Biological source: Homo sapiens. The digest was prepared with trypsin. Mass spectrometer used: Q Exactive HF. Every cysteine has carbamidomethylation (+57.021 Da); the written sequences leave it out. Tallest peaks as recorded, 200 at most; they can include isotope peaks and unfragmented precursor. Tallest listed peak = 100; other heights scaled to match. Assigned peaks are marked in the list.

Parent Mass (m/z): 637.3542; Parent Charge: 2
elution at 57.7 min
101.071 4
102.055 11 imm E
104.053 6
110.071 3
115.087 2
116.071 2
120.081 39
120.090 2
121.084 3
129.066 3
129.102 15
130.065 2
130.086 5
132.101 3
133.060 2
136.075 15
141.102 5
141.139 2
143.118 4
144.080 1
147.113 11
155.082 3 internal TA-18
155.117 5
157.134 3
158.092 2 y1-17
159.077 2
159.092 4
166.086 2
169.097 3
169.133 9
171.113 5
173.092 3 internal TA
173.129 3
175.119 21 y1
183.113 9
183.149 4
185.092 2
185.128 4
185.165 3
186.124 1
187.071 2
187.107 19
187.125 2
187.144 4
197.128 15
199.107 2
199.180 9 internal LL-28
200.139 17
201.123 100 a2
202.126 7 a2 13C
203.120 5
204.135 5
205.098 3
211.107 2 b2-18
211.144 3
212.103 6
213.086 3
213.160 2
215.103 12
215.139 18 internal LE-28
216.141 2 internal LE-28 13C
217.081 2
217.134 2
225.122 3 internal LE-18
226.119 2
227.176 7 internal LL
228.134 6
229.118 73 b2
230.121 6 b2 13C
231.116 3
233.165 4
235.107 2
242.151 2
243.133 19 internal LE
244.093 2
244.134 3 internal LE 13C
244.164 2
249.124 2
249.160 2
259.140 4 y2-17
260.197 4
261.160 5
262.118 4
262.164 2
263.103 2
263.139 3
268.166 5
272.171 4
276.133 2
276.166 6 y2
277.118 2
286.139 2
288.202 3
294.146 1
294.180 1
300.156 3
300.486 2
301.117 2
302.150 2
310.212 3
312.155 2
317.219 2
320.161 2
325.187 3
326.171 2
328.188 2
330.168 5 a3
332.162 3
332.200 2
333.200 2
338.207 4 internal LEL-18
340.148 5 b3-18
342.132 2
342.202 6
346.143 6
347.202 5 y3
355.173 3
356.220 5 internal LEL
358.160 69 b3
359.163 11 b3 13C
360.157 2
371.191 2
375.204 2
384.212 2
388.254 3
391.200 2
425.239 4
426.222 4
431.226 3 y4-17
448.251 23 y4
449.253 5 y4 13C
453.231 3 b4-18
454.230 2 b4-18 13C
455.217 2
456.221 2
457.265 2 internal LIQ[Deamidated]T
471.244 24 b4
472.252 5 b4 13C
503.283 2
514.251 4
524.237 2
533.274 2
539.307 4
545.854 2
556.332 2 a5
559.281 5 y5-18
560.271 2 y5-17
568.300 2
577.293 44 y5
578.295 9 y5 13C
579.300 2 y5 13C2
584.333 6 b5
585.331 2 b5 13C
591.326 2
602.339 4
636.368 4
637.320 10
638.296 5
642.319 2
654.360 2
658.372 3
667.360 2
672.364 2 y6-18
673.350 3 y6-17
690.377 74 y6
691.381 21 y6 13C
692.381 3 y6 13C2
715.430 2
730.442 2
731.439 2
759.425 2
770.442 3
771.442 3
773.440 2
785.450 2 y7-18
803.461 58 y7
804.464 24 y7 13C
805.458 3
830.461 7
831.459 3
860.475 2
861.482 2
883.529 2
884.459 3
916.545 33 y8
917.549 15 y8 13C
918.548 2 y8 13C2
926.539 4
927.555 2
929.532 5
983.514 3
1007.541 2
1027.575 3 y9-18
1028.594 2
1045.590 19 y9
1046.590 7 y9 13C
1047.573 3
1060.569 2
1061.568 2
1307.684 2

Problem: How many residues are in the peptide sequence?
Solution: The peptide has 11 residues.

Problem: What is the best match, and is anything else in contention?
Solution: DLELLIQ[Deamidated]TATR (prob. 0.99)